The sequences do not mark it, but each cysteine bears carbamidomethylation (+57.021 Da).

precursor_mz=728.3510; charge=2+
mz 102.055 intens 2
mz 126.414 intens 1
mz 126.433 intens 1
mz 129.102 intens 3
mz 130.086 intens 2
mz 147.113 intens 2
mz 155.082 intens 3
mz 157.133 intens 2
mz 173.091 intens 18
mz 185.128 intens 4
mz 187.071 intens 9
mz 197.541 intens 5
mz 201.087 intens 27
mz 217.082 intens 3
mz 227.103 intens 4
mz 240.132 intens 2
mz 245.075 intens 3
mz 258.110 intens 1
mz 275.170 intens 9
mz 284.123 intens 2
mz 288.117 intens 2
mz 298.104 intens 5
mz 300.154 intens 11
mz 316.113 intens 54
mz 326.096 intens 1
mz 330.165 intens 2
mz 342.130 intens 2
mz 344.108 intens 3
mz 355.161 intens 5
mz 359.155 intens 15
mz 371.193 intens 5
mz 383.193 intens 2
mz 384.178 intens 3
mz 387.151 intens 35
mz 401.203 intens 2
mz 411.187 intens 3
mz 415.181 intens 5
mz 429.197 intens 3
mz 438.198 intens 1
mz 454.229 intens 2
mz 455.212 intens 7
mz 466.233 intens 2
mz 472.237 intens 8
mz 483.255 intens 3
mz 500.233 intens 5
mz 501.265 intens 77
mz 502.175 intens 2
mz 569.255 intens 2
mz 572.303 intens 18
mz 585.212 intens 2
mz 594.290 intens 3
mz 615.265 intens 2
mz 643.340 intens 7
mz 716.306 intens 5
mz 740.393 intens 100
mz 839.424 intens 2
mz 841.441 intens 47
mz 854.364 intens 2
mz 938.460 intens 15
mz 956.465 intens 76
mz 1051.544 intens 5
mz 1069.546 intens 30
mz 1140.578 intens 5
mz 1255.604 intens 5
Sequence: AEDALDTPAAPEGAK, probability 99%
Formula: C61H98N16O25
Bond coverage: 11 of 14
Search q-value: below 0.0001
Organism: Sordaria macrospora
Neutral mass: 1454.687 Da
Cleavage: one end was not made by the enzyme
Order not shown by the fragments: A1-E2, P11-E12, G13-A14
Assigned peaks:
m/z 740.393: y8
m/z 501.265: y5
m/z 956.465: y10
m/z 316.113: b3
m/z 841.441: y9
m/z 387.151: b4
m/z 1069.546: y11
m/z 201.087: b2
m/z 572.303: y6
m/z 173.091: a2
m/z 938.460: y10-H2O
m/z 359.155: a4
m/z 300.154: int(DAL)
m/z 275.170: y3
m/z 187.071: int(DA)
m/z 472.237: a5
m/z 643.340: y7
m/z 1255.604: y13
m/z 298.104: b3-H2O
m/z 355.161: int(APEG)
m/z 500.233: b5
m/z 716.306: b7
m/z 1140.578: y12
m/z 415.181: int(DALD)
m/z 1051.544: y11-H2O
m/z 185.128: int(AL)
m/z 227.103: int(PE)
m/z 483.255: y5-H2O
m/z 429.197: int(EDAL)
m/z 245.075: int(ED)
m/z 129.102: y1-H2O
m/z 217.082: int(DT)
m/z 102.055: immonium E
m/z 401.203: int(ALDT)
m/z 330.165: int(LDT)
m/z 147.113: y1
m/z 157.133: int(AL-CO)
m/z 240.132: int(PAA)
m/z 615.265: b6
m/z 288.117: a3
m/z 284.123: int(PEG)
m/z 130.086: y1-NH3

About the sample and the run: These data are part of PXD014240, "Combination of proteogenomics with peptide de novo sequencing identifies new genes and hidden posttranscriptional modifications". The sample was prepared from Sordaria macrospora. The proteins were cleaved with trypsin.